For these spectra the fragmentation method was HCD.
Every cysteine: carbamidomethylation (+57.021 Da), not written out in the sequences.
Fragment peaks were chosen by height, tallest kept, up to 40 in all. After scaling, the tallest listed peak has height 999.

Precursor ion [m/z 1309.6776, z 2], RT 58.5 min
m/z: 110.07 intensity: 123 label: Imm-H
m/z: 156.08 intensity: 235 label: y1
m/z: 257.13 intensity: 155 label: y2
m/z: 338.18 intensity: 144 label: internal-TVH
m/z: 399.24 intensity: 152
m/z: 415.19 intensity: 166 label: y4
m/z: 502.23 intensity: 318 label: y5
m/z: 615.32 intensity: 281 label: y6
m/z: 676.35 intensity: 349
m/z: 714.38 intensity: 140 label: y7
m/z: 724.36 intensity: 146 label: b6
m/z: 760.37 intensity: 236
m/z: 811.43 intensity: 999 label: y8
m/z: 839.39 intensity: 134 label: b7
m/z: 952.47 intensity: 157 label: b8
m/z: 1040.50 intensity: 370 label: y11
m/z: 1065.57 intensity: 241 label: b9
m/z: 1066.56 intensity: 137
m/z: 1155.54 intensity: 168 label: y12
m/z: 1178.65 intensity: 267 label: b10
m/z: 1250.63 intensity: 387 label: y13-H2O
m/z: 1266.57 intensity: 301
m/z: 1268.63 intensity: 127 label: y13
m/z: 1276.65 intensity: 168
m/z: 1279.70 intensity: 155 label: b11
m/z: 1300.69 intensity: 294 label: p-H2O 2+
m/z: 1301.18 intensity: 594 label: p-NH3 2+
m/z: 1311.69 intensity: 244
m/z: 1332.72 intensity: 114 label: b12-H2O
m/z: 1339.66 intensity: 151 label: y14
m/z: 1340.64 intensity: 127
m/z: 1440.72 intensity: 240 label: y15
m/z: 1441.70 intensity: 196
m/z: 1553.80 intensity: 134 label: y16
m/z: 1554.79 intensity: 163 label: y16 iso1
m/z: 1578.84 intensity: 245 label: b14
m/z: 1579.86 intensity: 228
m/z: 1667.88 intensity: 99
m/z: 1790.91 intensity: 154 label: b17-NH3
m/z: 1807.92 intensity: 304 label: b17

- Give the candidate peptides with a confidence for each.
  1. EKETVHDLLLTALDGGDPVLSGTTH, probability 0.99

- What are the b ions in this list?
  b6, b7, b8, b9, b10, b11, b14 and b17.

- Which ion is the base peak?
  mz=811.43; ion=y8; description=the last 8 residues (PVLSGTTH), charge 1+

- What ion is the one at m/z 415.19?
  That peak, m/z 415.19, is y4: the last 4 residues (GTTH), charge 1+.